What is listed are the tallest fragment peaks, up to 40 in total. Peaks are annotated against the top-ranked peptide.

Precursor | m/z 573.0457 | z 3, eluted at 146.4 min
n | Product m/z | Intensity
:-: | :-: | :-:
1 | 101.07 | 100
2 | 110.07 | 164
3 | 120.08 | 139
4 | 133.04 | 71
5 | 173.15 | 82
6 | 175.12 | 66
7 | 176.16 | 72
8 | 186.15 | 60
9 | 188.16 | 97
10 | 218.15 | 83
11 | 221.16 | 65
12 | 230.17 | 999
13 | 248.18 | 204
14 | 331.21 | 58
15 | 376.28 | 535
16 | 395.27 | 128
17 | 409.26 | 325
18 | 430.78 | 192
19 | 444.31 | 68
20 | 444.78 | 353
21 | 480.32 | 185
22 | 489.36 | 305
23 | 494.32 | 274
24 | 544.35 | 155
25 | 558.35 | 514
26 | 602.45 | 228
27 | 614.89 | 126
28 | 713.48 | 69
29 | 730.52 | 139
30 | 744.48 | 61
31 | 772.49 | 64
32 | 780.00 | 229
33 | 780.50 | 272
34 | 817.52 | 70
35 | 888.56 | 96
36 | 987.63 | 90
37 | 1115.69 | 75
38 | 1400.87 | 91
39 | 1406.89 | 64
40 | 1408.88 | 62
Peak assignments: 101.07 immonium Q, 230.17 intact tag, 376.28 y1, 409.26 b3^2, 444.78 b4^2, 489.36 y2, 494.32 b5^2, 558.35 b6^2, 602.45 y3, 614.89 b7^2, 713.48 y4-NH3, 817.52 b3, 888.56 b4, 987.63 b5, 1115.69 b6
Assignment: [TMT6plex]-TK[TMT6plex]EAVQLLK[TMT6plex] (confidence 99%)
PTMs: a TMT 6/10/11-plex tag on the N-terminus, a TMT 6/10/11-plex tag on K2 and a TMT 6/10/11-plex tag on K9; Calculated monoisotopic mass: 1716.1118 Da; Precursor error: +2.0 ppm; Cleavages seen: 6 of 8; Protein match: Large ribosomal subunit protein uL4 (Rpl4, Q9D8E6); Residues: 164-172; Species: Mus musculus; Observed mass: 1716.115 Da; Order taken from the database: T1-E3

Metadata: Taxon: Mus musculus. Recorded for this sample: strain: C3H/10T1/2; material: cell lysate; extract: 4xS1m aptamer RNA pulldown, RNase A eluate. Peptides were produced with trypsin as the protease. Tandem mass spectra were obtained on LTQ Orbitrap Elite by means of HCD fragmentation.